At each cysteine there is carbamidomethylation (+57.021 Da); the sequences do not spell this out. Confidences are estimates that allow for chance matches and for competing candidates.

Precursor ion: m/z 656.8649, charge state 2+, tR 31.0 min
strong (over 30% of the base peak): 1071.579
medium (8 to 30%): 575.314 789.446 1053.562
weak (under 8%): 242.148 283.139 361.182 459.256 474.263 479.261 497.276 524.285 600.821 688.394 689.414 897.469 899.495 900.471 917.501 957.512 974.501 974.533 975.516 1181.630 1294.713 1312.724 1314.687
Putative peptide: IQPGQTLTLADR
Match confidence: near certain, 99%
Lower-ranked matches: n/a
Theoretical neutral mass: 1311.7147 Da | Mass error: +0.4 ppm | Share of listed intensity explained: 92% | Bonds covered: 8 of 11 | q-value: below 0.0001 | From protein: Dual-specificity RNA pseudouridine synthase RluF (CCNA_00898, A0A0H3C4W2) | Species: Caulobacter vibrioides | Order taken from the database: I1-Q2, A10-R12
Fragment ions: b2 = 242.148; internal-QPG = 283.139; y3 = 361.182; y8++ = 459.256; y4 = 474.263; y9-NH3++ = 479.261; b5 = 524.285; y5 = 575.314; y6 = 688.394; y7 = 789.446; y8-H2O = 899.495; y8-NH3 = 900.471; y8 = 917.501; y9-NH3 = 957.512; y9 = 974.533; y10-H2O = 1053.562; y10 = 1071.579; y11-H2O = 1181.630; precursor = 1312.724

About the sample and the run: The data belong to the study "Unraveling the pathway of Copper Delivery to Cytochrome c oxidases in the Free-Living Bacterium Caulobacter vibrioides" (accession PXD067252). This one is from Caulobacter vibrioides NA1000. The sample: strain: NA1000; material: whole cells. The proteins were cleaved with trypsin. Mass spectrometer used: timsTOF Pro.